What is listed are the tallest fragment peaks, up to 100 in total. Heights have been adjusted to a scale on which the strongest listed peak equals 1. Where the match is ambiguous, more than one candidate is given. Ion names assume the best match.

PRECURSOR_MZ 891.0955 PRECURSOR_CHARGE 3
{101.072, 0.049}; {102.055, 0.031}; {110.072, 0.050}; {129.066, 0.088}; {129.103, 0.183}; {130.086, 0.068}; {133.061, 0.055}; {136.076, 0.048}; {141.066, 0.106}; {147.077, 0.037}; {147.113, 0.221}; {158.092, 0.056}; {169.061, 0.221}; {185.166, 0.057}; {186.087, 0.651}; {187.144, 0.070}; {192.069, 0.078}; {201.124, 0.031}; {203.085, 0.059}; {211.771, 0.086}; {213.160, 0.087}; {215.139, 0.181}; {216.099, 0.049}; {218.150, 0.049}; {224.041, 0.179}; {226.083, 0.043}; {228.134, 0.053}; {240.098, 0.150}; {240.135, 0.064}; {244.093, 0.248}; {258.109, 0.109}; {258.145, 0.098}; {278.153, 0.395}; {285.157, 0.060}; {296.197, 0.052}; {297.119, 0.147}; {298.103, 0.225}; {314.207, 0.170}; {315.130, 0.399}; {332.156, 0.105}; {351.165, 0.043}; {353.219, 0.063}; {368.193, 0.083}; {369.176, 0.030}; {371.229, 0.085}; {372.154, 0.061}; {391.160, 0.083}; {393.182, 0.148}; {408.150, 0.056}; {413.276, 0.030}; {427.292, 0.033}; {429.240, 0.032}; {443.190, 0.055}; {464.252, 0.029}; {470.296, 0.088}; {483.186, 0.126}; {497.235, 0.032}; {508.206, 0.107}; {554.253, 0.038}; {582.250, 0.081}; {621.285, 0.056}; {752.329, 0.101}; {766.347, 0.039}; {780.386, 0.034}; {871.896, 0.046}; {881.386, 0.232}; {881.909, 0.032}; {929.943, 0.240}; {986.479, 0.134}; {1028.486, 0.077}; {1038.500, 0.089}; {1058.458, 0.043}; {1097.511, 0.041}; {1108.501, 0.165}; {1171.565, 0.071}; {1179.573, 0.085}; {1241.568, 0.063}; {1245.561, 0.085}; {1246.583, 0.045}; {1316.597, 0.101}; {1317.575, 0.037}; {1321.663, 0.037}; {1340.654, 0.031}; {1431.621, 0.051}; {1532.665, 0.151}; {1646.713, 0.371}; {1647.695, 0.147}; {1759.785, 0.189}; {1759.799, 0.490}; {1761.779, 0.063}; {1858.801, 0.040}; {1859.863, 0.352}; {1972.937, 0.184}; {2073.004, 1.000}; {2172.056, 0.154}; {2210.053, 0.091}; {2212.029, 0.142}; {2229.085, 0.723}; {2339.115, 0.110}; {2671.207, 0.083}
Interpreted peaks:
101.072: imm. Q
102.055: imm. E
110.072: imm. H
129.103: y1-H2O
130.086: y1-NH3
147.113: y1
158.092: a2
169.061: b2-NH3
185.166: internal LV-CO
186.087: b2
187.144: internal TL-CO
201.124: internal VT
213.160: internal LV
215.139: internal TL
216.099: internal NT
226.083: internal NE-H2O
228.134: internal IN
240.098: internal EQ-H2O
240.135: internal GVT-H2O
244.093: internal NE
258.109: internal EQ
258.145: internal GVT
278.153: y2
285.157: internal QGV
296.197: internal VTL-H2O
297.119: b3-H2O
298.103: b3-NH3
314.207: internal VTL
315.130: b3
371.229: internal GVTL
372.154: internal NEQ
393.182: y3
413.276: internal VTLV
427.292: internal TLVI
443.190: b4
483.186: b5-NH3
508.206: y4
582.250: b6-NH3
621.285: y5
752.329: y6
871.896: y15-NH3++
929.943: y16++
986.479: y17++
1028.486: y18-NH3++
1108.501: y9
1245.561: y10
1316.597: y11
1431.621: y12
1532.665: y13
1646.713: y14
1759.799: y15
2073.004: y18
2172.056: y19
2229.085: y20
2339.115: y21-H2O
Call: ANEQGVTLVINTDAHNIEMLDDMK [firm, 99%]
Mods: none | Precursor mass error: +0.7 ppm | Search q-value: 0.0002 | Source protein: DNA polymerase/3'-5' exonuclease PolX (polX, P94544) | Protein's organism: Bacillus subtilis | Neutral mass: 2670.265 Da

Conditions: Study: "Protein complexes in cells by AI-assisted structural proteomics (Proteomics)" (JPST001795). Taxonomy: Bacillus subtilis subsp. subtilis str. 168. In-cell crosslinking mass spectrometry (DSSO crosslinker) and co-fractionation mass spectrometry were combined to identify protein–protein interactions in Bacillus subtilis 168. The interactions were then modelled with AlphaFold-Multimer. A whole-cell label-free proteome of untreated cells was used to estimate protein abundance. Protease used: trypsin. The peptides were measured on Q Exactive.